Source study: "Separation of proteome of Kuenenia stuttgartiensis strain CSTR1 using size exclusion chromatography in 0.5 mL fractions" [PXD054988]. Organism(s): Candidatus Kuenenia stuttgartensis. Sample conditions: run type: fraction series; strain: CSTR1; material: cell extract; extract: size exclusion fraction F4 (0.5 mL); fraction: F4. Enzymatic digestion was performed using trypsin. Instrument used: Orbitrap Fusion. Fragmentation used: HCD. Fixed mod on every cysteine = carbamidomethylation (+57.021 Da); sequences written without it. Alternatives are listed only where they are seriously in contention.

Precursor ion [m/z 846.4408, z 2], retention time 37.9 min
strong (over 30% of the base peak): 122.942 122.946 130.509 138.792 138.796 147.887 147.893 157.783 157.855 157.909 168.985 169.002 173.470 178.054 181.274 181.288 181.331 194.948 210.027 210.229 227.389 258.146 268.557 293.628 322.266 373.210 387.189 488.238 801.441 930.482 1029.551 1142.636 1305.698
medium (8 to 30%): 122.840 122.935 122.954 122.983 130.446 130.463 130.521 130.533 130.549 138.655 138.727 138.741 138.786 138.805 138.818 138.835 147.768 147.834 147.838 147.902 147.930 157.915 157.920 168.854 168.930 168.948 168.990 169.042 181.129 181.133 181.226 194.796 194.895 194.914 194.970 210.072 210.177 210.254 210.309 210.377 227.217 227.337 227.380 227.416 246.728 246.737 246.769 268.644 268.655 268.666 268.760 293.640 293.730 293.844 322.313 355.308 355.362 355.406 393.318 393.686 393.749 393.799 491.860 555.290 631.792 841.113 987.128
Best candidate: SGLEYLVESIIDPEK
Certainty: confident, 99%
Alternatives: nothing close
Modifications: none
Formula: C76H122N16O27
Intensity explained: 16%
Bond coverage: 8 of 14
From protein: Hypothetical (Diheme) protein (KsCSTR_07890, Q1PZE6)
Cleavage: one end was not made by the enzyme
Peak identities:
ion	m/z
y9	1029.551
y3	373.210
y8	930.482
y10	1142.636
y11	1305.698
b3	258.146
y7	801.441
b4	387.189
y4	488.238